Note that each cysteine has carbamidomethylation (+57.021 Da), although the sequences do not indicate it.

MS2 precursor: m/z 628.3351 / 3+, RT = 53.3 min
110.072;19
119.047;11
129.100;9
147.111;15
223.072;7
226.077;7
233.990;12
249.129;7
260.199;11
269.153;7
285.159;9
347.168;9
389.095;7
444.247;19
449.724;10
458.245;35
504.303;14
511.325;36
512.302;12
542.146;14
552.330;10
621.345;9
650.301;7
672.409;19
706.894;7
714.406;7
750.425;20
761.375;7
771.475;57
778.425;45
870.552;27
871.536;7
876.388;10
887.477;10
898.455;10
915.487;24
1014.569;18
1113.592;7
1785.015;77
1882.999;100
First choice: NS[+79.9663]LRVPEHVVQNGIIK
Assignment confidence: confident, 99%
Competing matches: -
Formula: C79H136N25O26P | Monoisotopic mass: 1881.9826 Da | Precursor mass error: +0.5 ppm | Share of listed intensity explained: 54% | Cleavages seen: 7 of 15 | Observed mass: 1881.983 Da
Peak labels:
110.072;19 [imm(H)]
119.047;11 [?]
129.100;9 [?]
147.111;15 [y1]
223.072;7 [?]
226.077;7 [?]
233.990;12 [?]
249.129;7 [?]
260.199;11 [y2]
269.153;7 [?]
285.159;9 [?]
347.168;9 [?]
389.095;7 [?]
444.247;19 [?]
449.724;10 [?]
458.245;35 [b8-H3PO4 2+]
504.303;14 [y9 2+]
511.325;36 [?]
512.302;12 [?]
542.146;14 [?]
552.330;10 [b5-H3PO4]
621.345;9 [b11-H3PO4 2+]
650.301;7 [b5]
672.409;19 [y6]
706.894;7 [?]
714.406;7 [?]
750.425;20 [?]
761.375;7 [?]
771.475;57 [y7]
778.425;45 [b7-H3PO4]
870.552;27 [y8]
871.536;7 [?]
876.388;10 [b7]
887.477;10 [?]
898.455;10 [?]
915.487;24 [b8-H3PO4]
1014.569;18 [?]
1113.592;7 [?]
1785.015;77 [?]
1882.999;100 [precursor]

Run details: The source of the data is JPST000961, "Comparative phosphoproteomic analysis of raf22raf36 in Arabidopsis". Sample: Arabidopsis thaliana. Phosphopeptide-enriched protein digests from Arabidopsis plants analysed by LC-MS/MS on a TripleTOF 5600. For digestion, trypsin was used. Instrument = TripleTOF 5600.